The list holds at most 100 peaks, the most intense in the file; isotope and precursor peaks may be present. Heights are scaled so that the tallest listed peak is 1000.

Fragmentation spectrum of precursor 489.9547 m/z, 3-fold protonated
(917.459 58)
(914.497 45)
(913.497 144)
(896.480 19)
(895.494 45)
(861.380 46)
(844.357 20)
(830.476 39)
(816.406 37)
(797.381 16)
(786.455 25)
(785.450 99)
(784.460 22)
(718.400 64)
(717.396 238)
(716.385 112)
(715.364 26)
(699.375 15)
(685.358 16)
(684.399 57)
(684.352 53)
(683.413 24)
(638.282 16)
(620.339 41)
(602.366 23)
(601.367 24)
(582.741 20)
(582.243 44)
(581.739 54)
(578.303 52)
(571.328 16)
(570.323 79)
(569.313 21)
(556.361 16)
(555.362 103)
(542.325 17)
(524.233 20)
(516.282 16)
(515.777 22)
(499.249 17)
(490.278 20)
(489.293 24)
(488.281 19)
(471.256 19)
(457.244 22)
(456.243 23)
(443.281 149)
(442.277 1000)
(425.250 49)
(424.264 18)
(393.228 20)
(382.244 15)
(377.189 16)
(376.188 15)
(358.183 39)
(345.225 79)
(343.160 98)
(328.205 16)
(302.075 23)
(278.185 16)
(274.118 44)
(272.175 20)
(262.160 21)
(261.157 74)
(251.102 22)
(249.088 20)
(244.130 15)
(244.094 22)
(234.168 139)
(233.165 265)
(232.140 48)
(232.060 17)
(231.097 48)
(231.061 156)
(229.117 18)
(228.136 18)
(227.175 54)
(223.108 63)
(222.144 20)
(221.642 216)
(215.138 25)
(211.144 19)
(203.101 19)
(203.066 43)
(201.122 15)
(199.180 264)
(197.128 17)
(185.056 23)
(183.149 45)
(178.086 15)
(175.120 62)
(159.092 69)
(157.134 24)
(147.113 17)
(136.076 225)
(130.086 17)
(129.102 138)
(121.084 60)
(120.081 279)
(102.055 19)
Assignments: y1 = 175.12; y2 = 232.14; y3 = 345.23; y4 = 442.28; y4++ = 221.64; y5 = 555.36; y5++ = 278.19; y6 = 684.40; y7 = 785.45; y7++ = 393.23; b4 = 471.26; b5 = 570.32; b6 = 683.41; b7 = 784.46; b8 = 913.50; y4-H2O = 424.26; y4-NH3 = 425.25; b2-NH3 = 211.14; b8-H2O = 895.49; b8-NH3 = 896.48; a5 = 542.33; internal-DQV = 343.16; internal-DQVL = 456.24; imm E = 102.06; y4++ 13C = 222.14; y4 13C = 443.28; y5 13C = 556.36; b5 13C = 571.33; y7 13C = 786.46; b8 13C = 914.50
Shortlist:
1) VKDQVLTEIPLGR | firm, 98%
Formula: C65H114N18O20
Calculated monoisotopic mass: 1466.8457 Da
Precursor mass error: -2.3 ppm
Intensity explained: 41%
Bond coverage: 9 of 12
From protein: 3-oxoacyl-[acyl-carrier-protein] reductase (BSQ49_03610, A0A3Q8CLK0)
Protein positions: 198-210

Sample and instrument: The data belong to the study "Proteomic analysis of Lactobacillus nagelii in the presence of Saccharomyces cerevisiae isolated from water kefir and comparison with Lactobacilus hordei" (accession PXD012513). The sample: organism: Liquorilactobacillus hordei; strain: TMW 1.1822; material: whole culture cells; treatment: none (single culture); time: 10 hour; medium: water kefir medium. Protease used: trypsin. Fragmentation: HCD; instrument: Q Exactive HF.